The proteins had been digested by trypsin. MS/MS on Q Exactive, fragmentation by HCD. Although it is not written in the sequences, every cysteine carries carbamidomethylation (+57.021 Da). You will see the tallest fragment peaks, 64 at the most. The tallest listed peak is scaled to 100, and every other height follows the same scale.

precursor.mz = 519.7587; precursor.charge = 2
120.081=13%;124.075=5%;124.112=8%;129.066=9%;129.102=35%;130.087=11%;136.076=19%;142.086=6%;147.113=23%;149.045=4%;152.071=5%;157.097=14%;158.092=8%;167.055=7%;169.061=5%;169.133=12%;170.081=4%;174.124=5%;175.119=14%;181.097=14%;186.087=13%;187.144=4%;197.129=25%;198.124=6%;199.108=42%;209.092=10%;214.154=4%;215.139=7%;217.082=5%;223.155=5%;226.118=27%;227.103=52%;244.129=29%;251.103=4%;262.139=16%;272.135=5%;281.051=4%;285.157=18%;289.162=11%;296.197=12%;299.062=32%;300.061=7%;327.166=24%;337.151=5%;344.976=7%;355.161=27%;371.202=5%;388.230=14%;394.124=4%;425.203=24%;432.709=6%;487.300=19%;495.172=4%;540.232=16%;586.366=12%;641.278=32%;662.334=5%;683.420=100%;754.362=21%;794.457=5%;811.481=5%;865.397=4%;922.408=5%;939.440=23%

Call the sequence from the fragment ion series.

Precursor m/z 519.7587 at 2+ works out to 1037.503 Da neutral mass.

y ladder, starting at 19.018 for water plus a proton, read from the C-terminus:
y1 147.113: +128.095 = K
y2 262.139: +115.026 = D
y3 425.203: +163.064 = Y
y4 540.232: +115.029 = D
y5 641.278: +101.046 = T
y6 754.362: +113.084 = L/I
y8 939.440: +185.078 = perhaps A + N, or G + Q (order unknown)
Beyond the last y ion, up to the whole peptide (MH+): 99.07 = V

b ions in order from the N-terminus, measured from a proton (1.007):
b ion 157.097: +156.090 = perhaps R, or G + V (order unknown)
b ion 285.157: +128.060 = Q

Joining the ladders at b 157.097 and y 939.440: 57.02 = G

Matched peptide: VGQITDYDK. Calculated mass: 1037.503 Da. The ladders do not distinguish L from I.

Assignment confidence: confident
Peak identities: 129.10 a2+, 130.09 y1-NH3+, 136.08 Y immonium, 147.11 y1+, 157.10 b2+, 244.13 y2-H2O+, 262.14 y2+, 285.16 b3+, 394.12 int(DYD), 425.20 y3+, 432.71 y7-H2O++, 495.17 int(TDYD), 540.23 y4+, 641.28 y5+, 754.36 y6+, 865.40 y7-NH3+, 922.41 y8-NH3+, 939.44 y8+